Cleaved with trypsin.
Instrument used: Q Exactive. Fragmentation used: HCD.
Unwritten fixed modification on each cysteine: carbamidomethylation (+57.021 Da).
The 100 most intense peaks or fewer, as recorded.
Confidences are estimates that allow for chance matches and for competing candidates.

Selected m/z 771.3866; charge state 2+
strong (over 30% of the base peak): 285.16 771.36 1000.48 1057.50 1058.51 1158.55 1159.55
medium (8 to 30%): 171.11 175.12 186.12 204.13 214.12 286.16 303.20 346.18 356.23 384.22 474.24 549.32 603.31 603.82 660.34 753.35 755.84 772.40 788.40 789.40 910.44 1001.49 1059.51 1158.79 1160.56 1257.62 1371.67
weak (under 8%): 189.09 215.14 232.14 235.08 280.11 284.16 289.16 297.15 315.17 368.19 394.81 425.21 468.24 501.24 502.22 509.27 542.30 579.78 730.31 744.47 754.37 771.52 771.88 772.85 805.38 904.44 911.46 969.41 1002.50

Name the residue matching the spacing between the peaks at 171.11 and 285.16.
The step is 114.05; asparagine (N) has residue mass 114.04 and matches it.

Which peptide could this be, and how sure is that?
AVNVTGPDGASVQGGGR 99%

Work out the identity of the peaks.
y1 175.12
y2 232.14
y3 289.16
y4 346.18
y5 474.24
y7 660.34
y9 788.40
y11 1000.48
y12 1057.50
y13 1158.55
y13++ 579.78
y14 1257.62
y15 1371.67
b2 171.11
b3 285.16
b4 384.22
b6 542.30
b8 754.37
b5-NH3 468.24
a4 356.23
int. VN-CO 186.12
int. VN 214.12
int. NVT-H2O 297.15
int. NVT 315.17
b3 isotope 286.16
y9 isotope 789.40
y11 isotope 1001.49
y11 2nd isotope 1002.50
y12 isotope 1058.51
y12 2nd isotope 1059.51
y13 isotope 1159.55
y13 2nd isotope 1160.56

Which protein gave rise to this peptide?
Glycine-rich protein 2-like (LOC104244975, A0A1U7Y3Y3, Nicotiana sylvestris), residues 71 to 87.

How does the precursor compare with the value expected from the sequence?
The computed m/z is 771.3870; the error is therefore -0.5 ppm.